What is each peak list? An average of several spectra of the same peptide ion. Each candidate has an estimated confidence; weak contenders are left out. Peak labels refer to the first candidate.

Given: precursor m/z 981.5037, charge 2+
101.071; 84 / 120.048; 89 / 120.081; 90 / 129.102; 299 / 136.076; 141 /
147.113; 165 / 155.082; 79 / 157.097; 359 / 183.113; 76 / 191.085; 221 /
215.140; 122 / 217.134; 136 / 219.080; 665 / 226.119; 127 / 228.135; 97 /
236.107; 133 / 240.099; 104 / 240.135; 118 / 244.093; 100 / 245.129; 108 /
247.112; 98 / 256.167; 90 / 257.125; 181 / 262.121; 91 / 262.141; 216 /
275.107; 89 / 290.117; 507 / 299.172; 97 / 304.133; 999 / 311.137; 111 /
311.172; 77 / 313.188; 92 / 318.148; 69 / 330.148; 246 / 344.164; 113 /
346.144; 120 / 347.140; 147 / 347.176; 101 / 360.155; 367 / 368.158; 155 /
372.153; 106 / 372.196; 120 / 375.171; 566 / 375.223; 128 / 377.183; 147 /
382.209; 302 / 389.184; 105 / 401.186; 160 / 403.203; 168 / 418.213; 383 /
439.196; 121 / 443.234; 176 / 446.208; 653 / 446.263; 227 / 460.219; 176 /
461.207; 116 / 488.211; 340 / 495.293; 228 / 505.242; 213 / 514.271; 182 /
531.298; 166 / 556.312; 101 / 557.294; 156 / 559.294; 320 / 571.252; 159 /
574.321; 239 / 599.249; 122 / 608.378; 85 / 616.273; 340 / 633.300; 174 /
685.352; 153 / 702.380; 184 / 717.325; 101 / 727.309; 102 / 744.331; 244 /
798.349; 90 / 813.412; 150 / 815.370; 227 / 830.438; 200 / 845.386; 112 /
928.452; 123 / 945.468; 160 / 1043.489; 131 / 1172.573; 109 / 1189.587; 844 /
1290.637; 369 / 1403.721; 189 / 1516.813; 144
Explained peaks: b3+ at 304.133, y10+ at 1189.587, internal M[+15.9949]A at 219.080, b5+ at 446.208, b4+ at 375.171, internal M[+15.9949]AA at 290.117, a5+ at 418.213, y11+ at 1290.637, internal PFD at 360.155, b2+ at 157.097, internal PFDQ at 488.211, internal PFDQQ at 616.273, b6+ at 559.294, b5-CH4SO+ at 382.209, a2+ at 129.102, internal PFDQQQ at 744.331, y5+ at 574.321, b6-CH4SO+ at 495.293, y4+ at 446.263, internal M[+15.9949]A-CO at 191.085, y2+ at 262.141, y7+ at 830.438, y12+ at 1403.721, y6+ at 702.380, internal QQ at 257.125, internal M[+15.9949]AAL at 403.203, a6+ at 531.298, y1+ at 147.113, y8+ at 945.468, y5-NH3+ at 557.294, y6-NH3+ at 685.352, y7-NH3+ at 813.412, y13+ at 1516.813, internal PF-CO at 217.134, y3+ at 375.223, internal LT at 215.140, b3-CH4SO+ at 240.135, internal TPFD at 461.207, internal PF at 245.129, internal DQQ at 372.153, internal VM[+15.9949]AA at 389.184, a4+ at 347.176, y5-H2O+ at 556.312, internal DQ at 244.093, internal VM[+15.9949] at 247.112, internal QAL at 313.188, internal AAL at 256.167, F immonium at 120.081, b7-CH4SO+ at 608.378, Q immonium at 101.071, b4-CH4SO+ at 311.172, internal VM[+15.9949]A at 318.148
Best candidate: GVM[+15.9949]AALLTPFDQQQALDK
Assignment confidence: 99%
Modifications: oxidation on M3; Chemical formula: C86H140N22O28S; Cleavages seen: 15 of 17; Protein: N-acetylneuraminate lyase (nanA, P0A6L4); Order not fixed by the main ion series: G1-V2, P9-F10

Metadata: Origin (species): Escherichia coli. Spectra were acquired by HCD fragmentation.